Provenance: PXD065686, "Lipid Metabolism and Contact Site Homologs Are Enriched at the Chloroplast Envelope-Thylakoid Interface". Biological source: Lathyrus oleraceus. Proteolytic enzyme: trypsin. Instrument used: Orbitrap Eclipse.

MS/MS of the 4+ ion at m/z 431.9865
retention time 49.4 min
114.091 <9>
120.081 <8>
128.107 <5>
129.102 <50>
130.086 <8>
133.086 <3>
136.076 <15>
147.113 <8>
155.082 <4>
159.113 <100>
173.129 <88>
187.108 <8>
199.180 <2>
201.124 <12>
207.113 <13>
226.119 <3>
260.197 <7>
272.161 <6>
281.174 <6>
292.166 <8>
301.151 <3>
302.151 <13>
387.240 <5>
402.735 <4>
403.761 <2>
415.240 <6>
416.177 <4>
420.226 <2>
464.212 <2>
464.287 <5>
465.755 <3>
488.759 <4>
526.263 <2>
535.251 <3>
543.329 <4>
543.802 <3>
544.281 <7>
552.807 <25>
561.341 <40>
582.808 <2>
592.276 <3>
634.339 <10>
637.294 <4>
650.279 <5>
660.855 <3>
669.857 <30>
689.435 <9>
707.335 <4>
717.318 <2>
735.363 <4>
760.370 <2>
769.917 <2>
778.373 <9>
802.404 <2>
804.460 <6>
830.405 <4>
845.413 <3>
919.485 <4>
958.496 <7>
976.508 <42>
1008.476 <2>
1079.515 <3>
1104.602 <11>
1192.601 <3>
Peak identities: a2 at 159.113, SI-CO internal at 173.129, y1-H2O at 129.102, y9 at 976.508, y5 at 561.341, y12++ at 669.857, y10++ at 552.807, Imm-Y at 136.076, PGF internal at 302.151, SI internal at 201.124, y10 at 1104.602, y11++ at 634.339, y6 at 689.435, y1 at 147.113, b2 at 187.108, y1-NH3 at 130.086, YK internal at 292.166, Imm-F at 120.081, y9-H2O at 958.496, y2 at 260.197, y7 at 804.460, SIA internal at 272.161, y5++ at 281.174, y4 at 464.287, PG internal at 155.082, y8 at 919.485, KGDD internal at 416.177, y9++ at 488.759, y7++ at 402.735, KGD internal at 301.151, y12-H2O++ at 660.855, y10-H2O++ at 543.802, YKGD internal at 464.212, AYKG internal at 420.226, y14++ at 769.917
Leading candidate: SVSIAYKGDDKPGFLK 99%
Modifications: none
Calculated mass: 1723.9145 Da
Precursor mass error: +1.4 ppm
Bond coverage: 12 of 15
Protein's organism: Pisum sativum
Neutral mass: 1723.917 Da
Residues the ladder does not order: S1-V2, S3-I4, G13-F14